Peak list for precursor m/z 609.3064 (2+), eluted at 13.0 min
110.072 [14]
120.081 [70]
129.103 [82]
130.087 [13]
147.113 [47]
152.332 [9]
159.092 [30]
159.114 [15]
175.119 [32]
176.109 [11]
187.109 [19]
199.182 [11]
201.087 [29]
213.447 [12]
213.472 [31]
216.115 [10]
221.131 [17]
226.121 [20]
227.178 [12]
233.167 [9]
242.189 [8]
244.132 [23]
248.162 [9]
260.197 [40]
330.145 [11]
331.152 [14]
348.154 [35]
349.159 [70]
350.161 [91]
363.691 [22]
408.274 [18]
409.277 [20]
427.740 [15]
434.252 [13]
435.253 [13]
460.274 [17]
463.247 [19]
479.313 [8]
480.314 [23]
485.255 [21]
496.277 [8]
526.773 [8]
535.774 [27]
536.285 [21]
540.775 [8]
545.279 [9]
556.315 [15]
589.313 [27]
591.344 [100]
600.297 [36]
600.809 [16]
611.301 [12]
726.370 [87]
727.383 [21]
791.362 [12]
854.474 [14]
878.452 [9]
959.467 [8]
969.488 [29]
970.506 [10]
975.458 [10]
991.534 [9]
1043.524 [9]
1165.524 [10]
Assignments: y1 +R (175.119); y3 +WV (460.274); y4 +E (589.313); y5 +H (726.370); y5^2+ (363.691); y6 +K (854.474); y6^2+ (427.740); y7 +D (969.488); y7^2+ (485.255); y8^2+ +T (535.774); y8-H2O^2+ (526.773); b5-H2O (611.301); a2 (221.131); precursor-H2O^2+ (600.297); precursor-NH3^2+ (600.809); imm H (110.072); imm F (120.081); imm W (159.092)
Top candidate: FTDKHEWVR
P(correct): 0.99
Mods: none; Cleavages seen: 7 of 8; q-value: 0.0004; Order not shown by the fragments: W7-V8

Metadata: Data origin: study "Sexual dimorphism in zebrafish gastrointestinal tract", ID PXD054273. Taxonomy: Danio rerio. The sample: material: gastrointestinal tract. Peptides were generated by digestion with trypsin. The instrument in this experiment was Q Exactive HF; ions were fragmented by HCD.